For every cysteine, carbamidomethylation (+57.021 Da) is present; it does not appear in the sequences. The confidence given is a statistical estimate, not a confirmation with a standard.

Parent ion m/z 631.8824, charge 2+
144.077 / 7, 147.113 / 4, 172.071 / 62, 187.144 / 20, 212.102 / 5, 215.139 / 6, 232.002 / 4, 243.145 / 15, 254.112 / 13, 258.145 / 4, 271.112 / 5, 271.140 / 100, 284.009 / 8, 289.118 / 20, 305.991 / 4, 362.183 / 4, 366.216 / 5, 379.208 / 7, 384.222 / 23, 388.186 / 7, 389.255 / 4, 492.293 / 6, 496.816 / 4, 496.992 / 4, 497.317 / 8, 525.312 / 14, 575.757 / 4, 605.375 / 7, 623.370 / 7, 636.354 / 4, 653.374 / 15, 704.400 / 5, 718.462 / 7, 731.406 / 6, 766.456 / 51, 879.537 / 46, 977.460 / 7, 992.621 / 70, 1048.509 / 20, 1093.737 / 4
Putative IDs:
#1 NGVLIIQHLQK, confident, 99%
Formula: C57H99N17O15 | Error: -0.3 ppm | Intensity explained: 75% | Protein match: Glucose-6-phosphatase 2 (G6PC2, Q9NQR9) | Organism: Homo sapiens | Measured neutral mass: 1261.750 Da
Labelled peaks:
144.077 / 7 <a2>, 147.113 / 4 <y1>, 172.071 / 62 <b2>, 187.144 / 20 <?>, 212.102 / 5 <?>, 215.139 / 6 <?>, 232.002 / 4 <?>, 243.145 / 15 <a3>, 254.112 / 13 <b3-NH3>, 258.145 / 4 <y2-NH3>, 271.112 / 5 <?>, 271.140 / 100 <b3>, 284.009 / 8 <?>, 289.118 / 20 <?>, 305.991 / 4 <?>, 362.183 / 4 <?>, 366.216 / 5 <b4-H2O>, 379.208 / 7 <int IQH>, 384.222 / 23 <b4>, 388.186 / 7 <?>, 389.255 / 4 <?>, 492.293 / 6 <int IIQH>, 496.816 / 4 <y8^2>, 496.992 / 4 <?>, 497.317 / 8 <b5>, 525.312 / 14 <y4>, 575.757 / 4 <?>, 605.375 / 7 <?>, 623.370 / 7 <precursor-NH3^2>, 636.354 / 4 <y5-NH3>, 653.374 / 15 <y5>, 704.400 / 5 <?>, 718.462 / 7 <?>, 731.406 / 6 <?>, 766.456 / 51 <y6>, 879.537 / 46 <y7>, 977.460 / 7 <?>, 992.621 / 70 <y8>, 1048.509 / 20 <?>, 1093.737 / 4 <?>

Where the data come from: The sample derives from Homo sapiens. Proteins were subjected to digestion with trypsin. Fragmentation: HCD.